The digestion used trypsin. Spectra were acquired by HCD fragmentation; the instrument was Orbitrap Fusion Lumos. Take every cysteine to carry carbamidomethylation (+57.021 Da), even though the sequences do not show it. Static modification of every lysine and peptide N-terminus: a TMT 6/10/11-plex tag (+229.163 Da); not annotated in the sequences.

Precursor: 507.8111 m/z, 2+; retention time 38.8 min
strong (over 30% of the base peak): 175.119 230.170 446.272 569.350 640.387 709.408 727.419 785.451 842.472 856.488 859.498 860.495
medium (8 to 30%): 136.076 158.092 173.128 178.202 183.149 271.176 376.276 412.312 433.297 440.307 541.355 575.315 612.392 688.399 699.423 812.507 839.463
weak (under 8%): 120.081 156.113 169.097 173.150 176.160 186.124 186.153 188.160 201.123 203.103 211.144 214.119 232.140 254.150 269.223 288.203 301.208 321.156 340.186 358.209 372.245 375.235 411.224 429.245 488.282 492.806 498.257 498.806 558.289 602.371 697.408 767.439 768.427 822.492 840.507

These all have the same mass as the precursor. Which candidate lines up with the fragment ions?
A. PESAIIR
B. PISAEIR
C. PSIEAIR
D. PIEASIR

Option D: PIEASIR.

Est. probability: 99%
Assignments:
| m/z | ion |
|---|---|
| 158.092 | y1-NH3 |
| 173.128 | int(SI-CO) |
| 175.119 | y1 |
| 201.123 | int(SI) |
| 230.170 | cleaved tag |
| 271.176 | y2-NH3 |
| 288.203 | y2 |
| 358.209 | y3-NH3 |
| 375.235 | y3 |
| 412.312 | a2 |
| 429.245 | y4-NH3 |
| 440.307 | b2 |
| 446.272 | y4 |
| 498.806 | prec-H2O++ |
| 541.355 | a3 |
| 558.289 | y5-NH3 |
| 569.350 | b3 |
| 575.315 | y5 |
| 612.392 | a4 |
| 640.387 | b4 |
| 688.399 | y6 |
| 699.423 | a5 |
| 709.408 | b5-H2O |
| 727.419 | b5 |
| 812.507 | a6 |
| 822.492 | b6-H2O |
| 840.507 | b6 |